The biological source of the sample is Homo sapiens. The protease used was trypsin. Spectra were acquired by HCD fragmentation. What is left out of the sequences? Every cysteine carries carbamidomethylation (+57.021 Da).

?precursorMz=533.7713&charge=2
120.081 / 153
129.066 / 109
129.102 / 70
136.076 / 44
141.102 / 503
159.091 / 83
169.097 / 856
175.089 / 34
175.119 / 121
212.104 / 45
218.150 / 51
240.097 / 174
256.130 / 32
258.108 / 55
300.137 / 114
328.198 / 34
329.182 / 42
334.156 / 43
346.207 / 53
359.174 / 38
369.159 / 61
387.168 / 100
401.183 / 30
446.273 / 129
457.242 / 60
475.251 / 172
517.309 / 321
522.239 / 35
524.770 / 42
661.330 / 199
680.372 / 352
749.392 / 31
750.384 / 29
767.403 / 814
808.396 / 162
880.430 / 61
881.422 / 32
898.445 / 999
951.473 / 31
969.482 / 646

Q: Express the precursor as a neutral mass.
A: Take the m/z, subtract 1.00728, multiply what remains by 2, and you get 1065.528 Da.

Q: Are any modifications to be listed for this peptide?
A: No modifications to list.

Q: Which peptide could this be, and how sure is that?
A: PAMSYASALR, 0.99

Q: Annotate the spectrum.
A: 136.08 -> Y immonium, 141.10 -> a2, 169.10 -> b2, 175.12 -> y1, 300.14 -> b3, 359.17 -> a4, 369.16 -> b4-H2O, 387.17 -> b4, 446.27 -> y4, 517.31 -> y5, 524.77 -> prec-H2O(2+), 680.37 -> y6, 749.39 -> y7-H2O, 750.38 -> y7-NH3, 767.40 -> y7, 880.43 -> y8-H2O, 881.42 -> y8-NH3, 898.45 -> y8, 951.47 -> y9-H2O, 969.48 -> y9

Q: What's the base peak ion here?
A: Peak m/z 898.445 -> y8: the last 8 residues (MSYASALR), charge 1+.

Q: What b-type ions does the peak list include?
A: b2, b3 and b4.

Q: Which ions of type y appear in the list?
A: y1, y4, y5, y6, y7, y8 and y9.